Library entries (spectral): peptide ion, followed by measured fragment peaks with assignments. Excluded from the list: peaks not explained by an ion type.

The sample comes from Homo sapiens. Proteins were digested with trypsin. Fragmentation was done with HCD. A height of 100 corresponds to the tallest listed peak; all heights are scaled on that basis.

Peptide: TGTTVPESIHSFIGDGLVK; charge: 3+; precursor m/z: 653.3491
110.072 26 immonium H
120.081 42 immonium F
129.103 30 y1-H2O
130.087 25 y1-NH3
147.113 44 y1
159.077 17 b2
173.129 26 internal TV-CO
201.124 19 internal TV
217.082 11 internal ES
242.113 11 b3-H2O
246.182 8 y2
260.124 11 b3
343.163 18 b4-H2O
416.287 8 y4
442.231 13 b5-H2O
564.279 10 internal PESIH
701.379 13 y13++
749.899 100 y14++
1072.581 15 y10
Match probability: 99%

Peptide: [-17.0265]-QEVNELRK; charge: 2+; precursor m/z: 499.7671
129.102 29 y1-H2O
130.086 14 y1-NH3
147.113 28 y1
213.087 16 a2
214.119 14 internal VN
241.082 23 b2
244.093 10 internal NE
303.214 15 y2
312.155 9 a3
330.196 15 y5++
340.150 10 b3
379.730 12 y6++
399.235 7 internal ELR
399.271 6 y3-NH3
416.298 46 y3
454.193 5 b4
491.252 6 prec-NH3++
527.329 15 y4-H2O
545.341 49 y4
583.236 11 b5
641.374 7 y5-H2O
642.356 53 y5-NH3
659.383 100 y5
741.422 9 y6-NH3
758.451 14 y6
Match probability: 99%

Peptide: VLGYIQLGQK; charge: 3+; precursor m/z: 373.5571
129.102 44 y1-H2O
130.086 24 y1-NH3
136.076 70 immonium Y
147.113 38 y1
171.113 8 internal LG
185.165 84 a2
186.087 24 internal GQ
193.097 46 internal GY-CO
213.160 74 b2
221.092 18 internal GY
242.149 10 internal IQ
257.160 17 y2-H2O
258.144 30 y2-NH3
270.181 75 b3
275.171 8 y2
299.171 23 internal QLG
315.166 23 y3-NH3
332.193 100 y3
334.176 47 internal LGY
405.250 75 a4
427.230 5 internal QLGQ
428.248 6 y4-NH3
433.245 42 b4
445.277 99 y4
447.258 11 internal LGYI
518.337 8 a5
546.328 7 b5
556.309 70 y5-NH3
573.335 13 y5
686.421 16 y6
Match probability: 99%

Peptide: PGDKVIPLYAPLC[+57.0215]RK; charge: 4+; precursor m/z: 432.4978
129.102 27 y1-H2O
130.086 6 y1-NH3
136.076 68 immonium Y
147.113 11 y1
155.081 8 b2
183.149 86 internal IP-CO
211.144 63 internal IP
240.135 16 b5-H2O++
244.130 7 internal DK
249.139 8 b5++
249.161 37 internal LY-CO
270.108 20 b3
277.155 17 internal LY
305.681 9 b6++
337.195 57 y5++
354.210 8 b7++
372.714 15 y6++
373.212 43 y9+++
374.209 35 internal PLY
398.204 42 b4
400.218 7 internal GDKV
445.247 16 internal PLYA
454.245 25 y7++
463.246 24 y3
469.276 10 a5
479.262 49 b5-H2O
497.272 34 b5
510.787 27 y8++
559.313 52 y9++
576.330 16 y4
582.363 8 a6
610.354 10 b6
656.359 8 y5-NH3
673.382 100 y5
744.420 41 y6
907.484 62 y7
1020.563 12 y8
Match probability: 99%